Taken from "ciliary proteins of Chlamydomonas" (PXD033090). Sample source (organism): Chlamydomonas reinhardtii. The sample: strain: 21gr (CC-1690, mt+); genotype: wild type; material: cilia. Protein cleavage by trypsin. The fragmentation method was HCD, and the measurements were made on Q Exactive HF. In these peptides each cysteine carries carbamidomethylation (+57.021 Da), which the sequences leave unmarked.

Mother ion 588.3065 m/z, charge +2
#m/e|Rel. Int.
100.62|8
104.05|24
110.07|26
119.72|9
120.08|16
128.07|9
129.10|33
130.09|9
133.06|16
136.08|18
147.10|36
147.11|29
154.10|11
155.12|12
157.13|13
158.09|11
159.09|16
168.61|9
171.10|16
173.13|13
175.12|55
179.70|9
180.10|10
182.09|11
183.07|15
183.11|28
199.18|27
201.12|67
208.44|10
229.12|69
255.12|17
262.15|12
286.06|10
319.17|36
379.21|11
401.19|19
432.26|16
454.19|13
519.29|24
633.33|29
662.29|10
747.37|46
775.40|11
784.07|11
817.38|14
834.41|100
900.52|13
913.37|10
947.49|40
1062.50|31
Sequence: LDLSNNSLGSR [99%]
Mods: none | Chemical formula: C47H82N16O19 | Share of listed intensity explained: 50% | From protein: Uncharacterized protein (CHLRE_01g022750v5, A0A2K3E663) | Organism: Chlamydomonas reinhardtii
Ion assignments: y1+ at 175.12; y2+ at 262.15; y3+ at 319.17; y4+ at 432.26; y5+ at 519.29; y6+ at 633.33; y7+ at 747.37; y8+ at 834.41; y9+ at 947.49; y10+ at 1062.50; b2+ at 229.12; y1-NH3+ at 158.09; y8-NH3+ at 817.38; a2+ at 201.12